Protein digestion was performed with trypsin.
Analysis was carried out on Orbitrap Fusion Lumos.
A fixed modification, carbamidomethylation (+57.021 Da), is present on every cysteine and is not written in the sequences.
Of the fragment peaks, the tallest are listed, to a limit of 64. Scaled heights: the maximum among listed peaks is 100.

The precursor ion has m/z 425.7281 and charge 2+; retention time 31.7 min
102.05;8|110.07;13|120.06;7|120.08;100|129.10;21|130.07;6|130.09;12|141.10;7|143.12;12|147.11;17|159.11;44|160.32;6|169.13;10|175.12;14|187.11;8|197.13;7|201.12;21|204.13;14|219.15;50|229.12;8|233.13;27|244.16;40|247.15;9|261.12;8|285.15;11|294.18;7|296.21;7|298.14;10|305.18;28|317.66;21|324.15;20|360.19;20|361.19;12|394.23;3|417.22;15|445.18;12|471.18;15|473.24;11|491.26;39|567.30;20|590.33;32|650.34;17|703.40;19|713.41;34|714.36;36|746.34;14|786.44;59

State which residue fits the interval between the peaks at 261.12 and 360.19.
The step is 99.07; valine (V) has residue mass 99.07 and matches it.

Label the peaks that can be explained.
147.11 [y1], 204.13 [y2], 305.18 [y3], 491.26 [y4], 590.33 [y5], 703.40 [y6], 261.12 [b2], 360.19 [b3], 129.10 [y1-18], 130.09 [y1-17], 187.11 [y2-17], 197.13 [b2-64], 233.13 [a2], 417.22 [parent-17^2]

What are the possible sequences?
M(+15.99)LVWTGK
Probability correct: 99%

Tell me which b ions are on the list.
b2 and b3.

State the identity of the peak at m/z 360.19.
m/z 360.19 is due to b3, that is, the first 3 residues (MLV), charge 1+.

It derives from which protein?
UPF0389 protein CG9231 (CG9231, Q9VW12), residues 38 to 44.